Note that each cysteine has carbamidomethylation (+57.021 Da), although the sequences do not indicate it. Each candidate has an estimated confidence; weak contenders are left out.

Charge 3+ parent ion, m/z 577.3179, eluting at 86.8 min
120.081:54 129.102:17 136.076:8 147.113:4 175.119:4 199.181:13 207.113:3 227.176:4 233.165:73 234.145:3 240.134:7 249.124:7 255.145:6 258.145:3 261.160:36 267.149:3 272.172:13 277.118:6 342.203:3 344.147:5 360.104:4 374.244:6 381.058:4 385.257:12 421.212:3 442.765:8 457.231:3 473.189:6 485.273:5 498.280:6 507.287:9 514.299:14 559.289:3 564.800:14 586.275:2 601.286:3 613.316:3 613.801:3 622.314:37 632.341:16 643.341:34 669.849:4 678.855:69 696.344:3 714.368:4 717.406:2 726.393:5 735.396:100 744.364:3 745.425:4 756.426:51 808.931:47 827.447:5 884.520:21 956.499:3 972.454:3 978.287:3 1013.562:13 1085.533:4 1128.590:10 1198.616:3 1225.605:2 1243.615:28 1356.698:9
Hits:
1. IFLLDDEKLEELPR, 99%
PTMs: none; Formula: C79H128N18O25; Share of listed intensity explained: 85%; Protein match: ABC transporter B family member 29, chloroplastic (KIW84_062233, A0A9D4W4J0); Protein positions: 586-599; Organism: Pisum sativum
What each peak is:
| m/z | ion |
|---|---|
| 120.081 | immonium F |
| 175.119 | y1 |
| 199.181 | internal-LL-CO |
| 227.176 | internal-LL |
| 233.165 | a2 |
| 240.134 | internal-EK-H2O |
| 255.145 | y2-NH3 |
| 258.145 | internal-EK |
| 261.160 | b2 |
| 272.172 | y2 |
| 342.203 | internal-LLD |
| 344.147 | internal-LDD |
| 360.104 | internal-DDE |
| 374.244 | b3 |
| 385.257 | y3 |
| 442.765 | y7^2+ |
| 457.231 | internal-LLDD |
| 473.189 | internal-LDDE |
| 498.280 | y8-H2O^2+ |
| 507.287 | y8^2+ |
| 514.299 | y4 |
| 564.800 | y9^2+ |
| 613.801 | y10-NH3^2+ |
| 622.314 | y10^2+ |
| 643.341 | y5 |
| 669.849 | y11-H2O^2+ |
| 678.855 | y11^2+ |
| 726.393 | y12-H2O^2+ |
| 735.396 | y12^2+ |
| 756.426 | y6 |
| 808.931 | y13^2+ |
| 884.520 | y7 |
| 1013.562 | y8 |
| 1128.590 | y9 |
| 1225.605 | y10-H2O |
| 1243.615 | y10 |
| 1356.698 | y11 |

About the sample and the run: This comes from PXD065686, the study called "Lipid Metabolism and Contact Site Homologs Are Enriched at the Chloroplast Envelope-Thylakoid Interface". Sample species: Lathyrus oleraceus. Sample details: material: chloroplast membrane fraction; extract: sucrose gradient membrane fraction, in-gel tryptic digest. The protease used was trypsin. Spectra were acquired on Orbitrap Eclipse.